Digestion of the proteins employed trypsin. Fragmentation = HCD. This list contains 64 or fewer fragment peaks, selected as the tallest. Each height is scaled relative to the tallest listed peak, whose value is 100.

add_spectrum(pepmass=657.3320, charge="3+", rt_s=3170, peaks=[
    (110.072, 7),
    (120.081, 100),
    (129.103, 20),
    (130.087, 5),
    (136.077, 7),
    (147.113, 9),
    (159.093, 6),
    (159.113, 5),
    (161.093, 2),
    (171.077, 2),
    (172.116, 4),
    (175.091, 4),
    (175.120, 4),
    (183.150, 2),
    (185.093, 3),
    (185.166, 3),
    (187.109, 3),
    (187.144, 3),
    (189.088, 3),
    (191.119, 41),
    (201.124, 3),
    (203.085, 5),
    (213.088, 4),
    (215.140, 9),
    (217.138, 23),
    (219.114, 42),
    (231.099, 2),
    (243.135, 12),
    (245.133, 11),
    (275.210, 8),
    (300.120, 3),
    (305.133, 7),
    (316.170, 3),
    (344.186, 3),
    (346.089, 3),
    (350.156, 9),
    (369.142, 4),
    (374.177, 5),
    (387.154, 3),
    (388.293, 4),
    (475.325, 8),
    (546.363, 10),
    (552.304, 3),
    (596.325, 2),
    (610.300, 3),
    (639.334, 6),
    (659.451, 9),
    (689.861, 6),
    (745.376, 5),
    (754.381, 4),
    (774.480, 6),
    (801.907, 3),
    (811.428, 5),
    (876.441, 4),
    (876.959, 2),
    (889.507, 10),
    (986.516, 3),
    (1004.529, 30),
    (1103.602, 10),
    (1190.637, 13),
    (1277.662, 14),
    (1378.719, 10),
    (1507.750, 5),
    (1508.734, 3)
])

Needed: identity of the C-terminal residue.
K = lysine.

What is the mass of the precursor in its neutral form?
Multiplying (m/z − 1.00728) by 3 gives a neutral mass of 1968.974 Da.

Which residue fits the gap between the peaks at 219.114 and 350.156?
Between the peaks lies a gap of 131.042, matching methionine (M), for which the residue mass is 131.040.

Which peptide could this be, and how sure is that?
FAMLETSSVDDDLASLKK [0.99]

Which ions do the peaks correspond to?
147.113: y1, 275.210: y2, 388.293: y3, 475.325: y4, 546.363: y5, 659.451: y6, 774.480: y7, 889.507: y8, 1004.529: y9, 1103.602: y10, 552.304: y10²⁺, 1190.637: y11, 1277.662: y12, 639.334: y12²⁺, 1378.719: y13, 689.861: y13²⁺, 1507.750: y14, 754.381: y14²⁺, 876.441: y16²⁺, 219.114: b2, 350.156: b3, 129.103: y1-H2O, 130.087: y1-NH3, 986.516: y9-H2O, 745.376: y14-H2O²⁺, 801.907: y15-H2O²⁺, 191.119: a2, 159.113: int. SV-CO, 161.093: int. TS-CO, 171.077: int. TS-H2O, 175.091: int. AM-CO, 187.109: int. SV, 189.088: int. TS, 201.124: int. SL, 203.085: int. AM, 213.088: int. ET-H2O, 215.140: int. LE-CO, 217.138: int. ML-CO, 231.099: int. ET, 243.135: int. LE, 245.133: int. ML, 316.170: int. AML, 344.186: int. LET, 346.089: int. DDD, 374.177: int. MLE, 120.081: Imm-F

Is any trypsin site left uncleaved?
Missed cleavage count: 1; located after K17.

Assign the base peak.
The ion Imm-F accounts for m/z 120.081: the immonium ion of phenylalanine.